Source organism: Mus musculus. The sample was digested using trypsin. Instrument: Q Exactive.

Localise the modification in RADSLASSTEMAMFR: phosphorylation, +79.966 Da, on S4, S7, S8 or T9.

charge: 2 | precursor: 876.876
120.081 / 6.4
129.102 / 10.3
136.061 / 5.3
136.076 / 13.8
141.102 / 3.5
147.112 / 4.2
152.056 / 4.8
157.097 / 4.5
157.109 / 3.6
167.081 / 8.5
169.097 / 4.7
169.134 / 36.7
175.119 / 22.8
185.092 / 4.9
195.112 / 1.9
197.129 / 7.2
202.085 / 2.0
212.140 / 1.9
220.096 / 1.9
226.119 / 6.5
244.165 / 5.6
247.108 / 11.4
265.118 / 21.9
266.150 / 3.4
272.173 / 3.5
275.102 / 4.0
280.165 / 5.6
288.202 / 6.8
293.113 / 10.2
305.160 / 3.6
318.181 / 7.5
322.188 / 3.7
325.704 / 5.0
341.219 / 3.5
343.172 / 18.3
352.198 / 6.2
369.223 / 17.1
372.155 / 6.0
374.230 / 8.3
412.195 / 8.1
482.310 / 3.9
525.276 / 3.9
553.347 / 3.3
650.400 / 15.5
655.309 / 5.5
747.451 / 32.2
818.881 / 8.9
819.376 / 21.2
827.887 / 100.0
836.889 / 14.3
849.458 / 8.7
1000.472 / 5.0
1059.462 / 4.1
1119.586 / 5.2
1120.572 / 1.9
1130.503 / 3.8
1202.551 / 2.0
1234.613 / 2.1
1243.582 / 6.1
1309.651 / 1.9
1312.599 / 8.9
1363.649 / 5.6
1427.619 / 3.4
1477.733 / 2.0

The peptide is RADS(+79.97)LASSTEMAMFR, with the modification on S4. The site that agrees with y9 at 1059.462, y10 at 1130.503 and y11 at 1243.582 is S4 and not S7. Agreement with y9 at 1059.462, y10 at 1130.503 and y11 at 1243.582 is found for S4 but not for S8. For y9 at 1059.462, y10 at 1130.503 and y11 at 1243.582, S4 gives a match and placement on T9 gives none.

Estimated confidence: firm
Marked peaks:
120.081: imm. F
157.109: y1-H2O
175.119: y1
305.160: y2-NH3
322.188: y2
343.172: b3
412.195: b4-H3PO4
525.276: b5-H3PO4
655.309: y5
827.887: parent-H3PO4²⁺
1000.472: b10-H3PO4
1059.462: y9
1130.503: y10
1202.551: b12-H3PO4
1243.582: y11
1312.599: y12-H3PO4
1427.619: y13-H3PO4